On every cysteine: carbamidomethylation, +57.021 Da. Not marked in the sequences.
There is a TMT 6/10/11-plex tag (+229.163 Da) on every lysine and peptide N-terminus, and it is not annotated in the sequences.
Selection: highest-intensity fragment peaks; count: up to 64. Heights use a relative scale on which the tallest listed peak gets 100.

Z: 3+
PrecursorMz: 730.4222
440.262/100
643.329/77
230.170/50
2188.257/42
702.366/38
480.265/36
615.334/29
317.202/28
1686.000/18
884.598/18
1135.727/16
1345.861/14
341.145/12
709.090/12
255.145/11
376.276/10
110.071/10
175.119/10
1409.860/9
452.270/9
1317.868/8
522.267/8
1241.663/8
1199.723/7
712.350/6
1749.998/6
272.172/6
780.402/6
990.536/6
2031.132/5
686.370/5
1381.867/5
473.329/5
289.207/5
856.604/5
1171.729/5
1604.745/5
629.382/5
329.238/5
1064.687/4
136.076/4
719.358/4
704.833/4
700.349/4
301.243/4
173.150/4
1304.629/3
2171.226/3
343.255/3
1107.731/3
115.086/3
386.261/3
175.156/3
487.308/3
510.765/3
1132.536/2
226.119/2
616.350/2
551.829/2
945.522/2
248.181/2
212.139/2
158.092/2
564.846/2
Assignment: SPLKPM[+15.9949]APIPQDPAPR, probability 0.99
Chemical formula: C93[13C]8H167N23[15N]2O26S | Calculated mass: 2188.2444 Da | Share of listed intensity explained: 50% | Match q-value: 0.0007 | Protein's organism: Homo sapiens | Residues whose order the peaks leave open: P2-K4, P5-M6, P8-I9, P10-D12, P13-A14
Peak identities: 158.092 (y(1)-17), 175.119 (y(1)), 230.170 (whole tag), 255.145 (y(2)-17), 272.172 (y(2)), 289.207 (a(1)), 317.202 (b(1)), 341.145 (internal PQD), 386.261 (a(2)), 440.262 (y(4)), 564.846 (b(6)(2+)), 709.090 (precursor-64(3+)), 780.402 (y(7)), 856.604 (a(4)), 884.598 (b(4)), 990.536 (y(9)), 1064.687 (b(6)-64), 1135.727 (b(7)-64), 1171.729 (a(7)), 1199.723 (b(7)), 1241.663 (y(12)-64), 1345.861 (b(9)-64), 1381.867 (a(9)), 1409.860 (b(9)), 1686.000 (b(12)-64), 1749.998 (b(12))

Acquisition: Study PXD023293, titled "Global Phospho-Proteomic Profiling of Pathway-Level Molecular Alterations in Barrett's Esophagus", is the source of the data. This one is from Homo sapiens. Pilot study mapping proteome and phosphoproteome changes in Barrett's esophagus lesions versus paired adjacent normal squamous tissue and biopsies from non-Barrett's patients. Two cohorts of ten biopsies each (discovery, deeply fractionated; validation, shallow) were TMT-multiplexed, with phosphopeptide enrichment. Recorded for this sample: material: esophageal biopsy; multiplexed: Barrett's esophagus, paired adjacent normal and non-Barrett's control biopsies. Protein cleavage by trypsin. Instrument: Q Exactive HF-X. The peak lists were processed by MaxQuant, which moves fragments of known charge to their 1+ m/z.